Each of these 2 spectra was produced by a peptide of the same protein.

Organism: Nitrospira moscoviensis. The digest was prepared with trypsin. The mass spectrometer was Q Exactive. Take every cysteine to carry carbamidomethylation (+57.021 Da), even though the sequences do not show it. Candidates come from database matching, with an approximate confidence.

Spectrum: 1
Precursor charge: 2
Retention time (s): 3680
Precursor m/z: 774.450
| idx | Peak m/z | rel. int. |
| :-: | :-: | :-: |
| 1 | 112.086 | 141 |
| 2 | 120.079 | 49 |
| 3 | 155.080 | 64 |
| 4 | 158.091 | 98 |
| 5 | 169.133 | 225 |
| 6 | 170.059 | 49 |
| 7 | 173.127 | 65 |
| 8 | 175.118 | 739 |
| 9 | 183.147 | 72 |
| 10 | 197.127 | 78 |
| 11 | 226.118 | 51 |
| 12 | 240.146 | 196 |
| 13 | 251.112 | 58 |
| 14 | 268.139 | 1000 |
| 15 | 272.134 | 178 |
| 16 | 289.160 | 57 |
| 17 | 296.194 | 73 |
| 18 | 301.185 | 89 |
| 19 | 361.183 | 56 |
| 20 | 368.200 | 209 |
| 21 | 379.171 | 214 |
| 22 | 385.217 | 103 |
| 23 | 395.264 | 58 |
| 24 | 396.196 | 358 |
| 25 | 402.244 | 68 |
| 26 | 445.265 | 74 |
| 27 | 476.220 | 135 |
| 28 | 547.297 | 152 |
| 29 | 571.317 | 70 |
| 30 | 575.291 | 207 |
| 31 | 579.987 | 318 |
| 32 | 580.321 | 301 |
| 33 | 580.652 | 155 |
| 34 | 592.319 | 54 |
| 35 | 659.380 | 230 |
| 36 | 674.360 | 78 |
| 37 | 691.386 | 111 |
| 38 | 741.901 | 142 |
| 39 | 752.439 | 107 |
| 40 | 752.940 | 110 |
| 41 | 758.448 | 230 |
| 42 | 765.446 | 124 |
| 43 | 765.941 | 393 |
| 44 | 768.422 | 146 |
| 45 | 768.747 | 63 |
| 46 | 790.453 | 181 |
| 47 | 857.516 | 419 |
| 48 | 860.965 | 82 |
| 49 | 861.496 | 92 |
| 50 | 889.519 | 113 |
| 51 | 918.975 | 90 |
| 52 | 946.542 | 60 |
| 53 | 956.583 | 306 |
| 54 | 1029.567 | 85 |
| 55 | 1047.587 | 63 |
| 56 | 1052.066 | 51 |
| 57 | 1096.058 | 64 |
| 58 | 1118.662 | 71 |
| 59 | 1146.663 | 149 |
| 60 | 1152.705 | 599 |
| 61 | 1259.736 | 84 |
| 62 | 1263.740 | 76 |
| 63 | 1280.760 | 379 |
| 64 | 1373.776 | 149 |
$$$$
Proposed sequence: (-17.03)-QRQPVVVVGTVLNR 99%
Peak assignments: 112.086 is imm. R-NH3, 158.091 is y(1)-NH3, 169.133 is internal PV-CO, 175.118 is y(1), 197.127 is internal PV, 226.118 is internal QP, 240.146 is a(2), 251.112 is b(2)-NH3, 268.139 is b(2), 272.134 is y(2)-NH3, 289.160 is y(2), 296.194 is internal PVV, 368.200 is a(3), 379.171 is b(3)-NH3, 385.217 is y(3)-NH3, 395.264 is internal PVVV, 396.196 is b(3), 402.244 is y(3), 445.265 is b(8)²⁺, 476.220 is b(4)-NH3, 575.291 is b(5)-NH3, 592.319 is b(5), 659.380 is y(6), 674.360 is b(6)-NH3, 691.386 is b(6), 758.448 is y(7), 765.446 is prec-H2O²⁺, 765.941 is prec-NH3²⁺, 790.453 is b(7), 857.516 is y(8), 889.519 is b(8), 946.542 is b(9), 956.583 is y(9), 1047.587 is b(10), 1118.662 is a(11), 1146.663 is b(11), 1152.705 is y(11), 1259.736 is b(12), 1263.740 is y(12)-NH3, 1280.760 is y(12), 1373.776 is b(13)

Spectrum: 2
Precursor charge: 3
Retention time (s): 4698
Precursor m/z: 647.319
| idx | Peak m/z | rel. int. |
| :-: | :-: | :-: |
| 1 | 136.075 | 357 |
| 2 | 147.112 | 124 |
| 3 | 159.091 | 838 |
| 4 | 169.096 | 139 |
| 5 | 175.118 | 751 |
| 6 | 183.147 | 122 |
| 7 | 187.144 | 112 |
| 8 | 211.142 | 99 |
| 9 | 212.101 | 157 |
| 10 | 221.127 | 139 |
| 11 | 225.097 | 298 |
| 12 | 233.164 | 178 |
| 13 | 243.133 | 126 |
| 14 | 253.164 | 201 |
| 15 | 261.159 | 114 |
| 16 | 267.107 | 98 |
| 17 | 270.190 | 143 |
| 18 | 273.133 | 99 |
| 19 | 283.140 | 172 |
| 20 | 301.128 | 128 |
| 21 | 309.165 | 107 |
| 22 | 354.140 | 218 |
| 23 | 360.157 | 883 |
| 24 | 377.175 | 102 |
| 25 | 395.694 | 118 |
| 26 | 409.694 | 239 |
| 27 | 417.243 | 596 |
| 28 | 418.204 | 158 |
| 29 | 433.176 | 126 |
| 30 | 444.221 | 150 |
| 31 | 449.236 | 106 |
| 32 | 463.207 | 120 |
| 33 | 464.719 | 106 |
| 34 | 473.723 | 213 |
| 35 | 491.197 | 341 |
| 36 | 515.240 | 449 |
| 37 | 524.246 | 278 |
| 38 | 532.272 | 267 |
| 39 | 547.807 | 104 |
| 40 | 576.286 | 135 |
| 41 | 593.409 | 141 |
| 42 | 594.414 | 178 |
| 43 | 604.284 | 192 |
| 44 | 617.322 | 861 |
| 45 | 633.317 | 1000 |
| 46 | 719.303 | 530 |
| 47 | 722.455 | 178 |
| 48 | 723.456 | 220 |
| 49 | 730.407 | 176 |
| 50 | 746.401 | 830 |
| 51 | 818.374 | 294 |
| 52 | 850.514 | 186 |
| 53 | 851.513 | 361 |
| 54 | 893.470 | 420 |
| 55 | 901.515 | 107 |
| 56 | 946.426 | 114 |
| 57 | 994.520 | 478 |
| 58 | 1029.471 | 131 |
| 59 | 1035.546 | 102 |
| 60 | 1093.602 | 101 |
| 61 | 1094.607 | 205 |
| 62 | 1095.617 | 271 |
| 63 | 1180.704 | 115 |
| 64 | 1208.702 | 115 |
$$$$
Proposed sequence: SHEHIDVQTFITDLER 99%
Peak assignments: 175.118 is y(1), 225.097 is b(2), 233.164 is internal FI-CO, 243.133 is internal LE, 261.159 is internal FI, 267.107 is internal HE, 354.140 is b(3), 360.157 is b(6)²⁺, 409.694 is b(7)²⁺, 417.243 is y(3), 463.207 is a(4), 464.719 is b(8)-H2O²⁺, 473.723 is b(8)²⁺, 491.197 is b(4), 515.240 is y(4)-NH3, 524.246 is b(9)²⁺, 532.272 is y(4), 576.286 is a(5), 604.284 is b(5), 633.317 is y(5), 719.303 is b(6), 746.401 is y(6), 818.374 is b(7), 893.470 is y(7), 946.426 is b(8), 994.520 is y(8), 1029.471 is b(9)-H2O
Probable co-eluting peptide: IRPILEQWGLLPANSTK/3 at m/z 646.04, with 147.112 is y(1), 270.190 is b(2), 449.236 is y(4), 593.409 is b(5), 617.322 is y(6), 722.455 is b(6), 730.407 is y(7), 850.514 is b(7)

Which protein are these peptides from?
Penicillin-binding protein activator LpoB (NITMOv2_3177, A0A0K2GF46).

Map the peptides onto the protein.
QRQPVVVVGTVLNR (73-86), SHEHIDVQTFITDLER (87-102).

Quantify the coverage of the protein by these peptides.
Sequence coverage is 15% (30 of 203 residues).